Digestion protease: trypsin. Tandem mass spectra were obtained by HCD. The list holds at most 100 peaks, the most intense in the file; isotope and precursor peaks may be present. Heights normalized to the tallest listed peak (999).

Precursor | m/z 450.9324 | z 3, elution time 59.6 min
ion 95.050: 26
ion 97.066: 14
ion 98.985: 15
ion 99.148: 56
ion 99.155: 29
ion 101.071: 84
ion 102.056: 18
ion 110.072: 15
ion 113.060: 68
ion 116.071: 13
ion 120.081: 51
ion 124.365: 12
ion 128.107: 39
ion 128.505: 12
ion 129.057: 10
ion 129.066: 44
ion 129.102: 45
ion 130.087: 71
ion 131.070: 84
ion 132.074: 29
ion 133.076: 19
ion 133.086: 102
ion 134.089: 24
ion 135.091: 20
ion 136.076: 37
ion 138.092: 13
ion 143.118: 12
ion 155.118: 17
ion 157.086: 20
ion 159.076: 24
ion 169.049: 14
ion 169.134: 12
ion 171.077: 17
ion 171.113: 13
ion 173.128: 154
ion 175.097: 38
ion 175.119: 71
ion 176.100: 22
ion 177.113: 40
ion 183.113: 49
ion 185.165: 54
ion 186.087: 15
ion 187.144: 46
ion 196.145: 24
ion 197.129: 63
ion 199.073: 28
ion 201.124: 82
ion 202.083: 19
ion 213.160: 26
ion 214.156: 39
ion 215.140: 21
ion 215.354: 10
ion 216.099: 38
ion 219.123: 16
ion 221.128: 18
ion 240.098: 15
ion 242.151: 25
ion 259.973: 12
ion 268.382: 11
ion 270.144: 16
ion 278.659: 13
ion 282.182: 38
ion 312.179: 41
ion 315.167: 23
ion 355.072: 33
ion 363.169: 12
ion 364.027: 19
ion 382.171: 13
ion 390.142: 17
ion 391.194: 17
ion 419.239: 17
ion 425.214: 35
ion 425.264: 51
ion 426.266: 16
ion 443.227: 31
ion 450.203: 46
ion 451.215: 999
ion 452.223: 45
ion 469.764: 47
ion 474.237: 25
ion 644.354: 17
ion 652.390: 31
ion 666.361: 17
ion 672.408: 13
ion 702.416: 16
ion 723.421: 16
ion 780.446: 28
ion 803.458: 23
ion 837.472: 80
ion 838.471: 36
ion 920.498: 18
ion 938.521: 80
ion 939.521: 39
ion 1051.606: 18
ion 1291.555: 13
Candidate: VTVLTGGANILHR - 99%
Molecular formula: C59H103N19O17 | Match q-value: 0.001 | Observed mass: 1349.775 Da | Residues the ladder does not order: V1-T2, N9-I10
Peak labels:
m/z 110.072: Imm-H
m/z 173.128: a2
m/z 175.119: y1
m/z 183.113: b2-H2O
m/z 186.087: internal-GGA
m/z 201.124: b2
m/z 216.099: internal-TGG
m/z 282.182: b3-H2O
m/z 312.179: y2
m/z 419.239: y8++
m/z 425.264: y3
m/z 426.266: y3 iso1
m/z 469.764: y9++
m/z 652.390: y5
m/z 723.421: y6
m/z 780.446: y7
m/z 837.472: y8
m/z 838.471: y8 iso1
m/z 920.498: y9-H2O
m/z 938.521: y9
m/z 939.521: y9 iso1
m/z 1051.606: y10